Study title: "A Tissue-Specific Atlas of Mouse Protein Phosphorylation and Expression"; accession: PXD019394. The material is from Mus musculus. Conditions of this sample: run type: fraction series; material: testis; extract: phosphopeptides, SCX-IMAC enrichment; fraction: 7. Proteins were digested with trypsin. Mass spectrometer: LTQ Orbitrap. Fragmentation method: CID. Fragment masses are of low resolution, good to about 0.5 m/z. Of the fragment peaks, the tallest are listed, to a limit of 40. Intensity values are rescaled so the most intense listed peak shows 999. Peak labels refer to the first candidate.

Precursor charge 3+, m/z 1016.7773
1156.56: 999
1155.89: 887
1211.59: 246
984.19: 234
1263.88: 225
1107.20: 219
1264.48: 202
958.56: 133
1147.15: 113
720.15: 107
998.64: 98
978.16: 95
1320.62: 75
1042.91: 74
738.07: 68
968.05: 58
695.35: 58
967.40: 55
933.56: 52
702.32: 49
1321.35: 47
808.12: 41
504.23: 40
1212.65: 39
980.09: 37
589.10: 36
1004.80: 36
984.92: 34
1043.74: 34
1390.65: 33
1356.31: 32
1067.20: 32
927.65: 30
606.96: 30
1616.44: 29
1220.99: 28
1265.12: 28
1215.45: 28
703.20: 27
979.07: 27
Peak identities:
695.35 → y5
1042.91 → y20^2+
1155.89 → y22^2+
1263.88 → y24^2+
1320.62 → y25^2+
1356.31 → y26^2+
933.56 → y27^3+
1147.15 → y22-18^2+
1211.59 → y23-18^2+
1390.65 → y27-18^2+
720.15 → b7-18
967.40 → b20-18^2+
1107.20 → y22-98^2+ or y21^2+
984.19 → precursor-98^3+
Candidate peptides:
1) SYSALSEPEPQSSASQSSGASEADS(+79.97)PRQK, probability 70%
2) SYSALSEPEPQSSASQS(+79.97)SGASEADSPRQK, probability 5%
3) SYSALSEPEPQSSASQSS(+79.97)GASEADSPRQK, probability 5%
Measured neutral mass: 3047.310 Da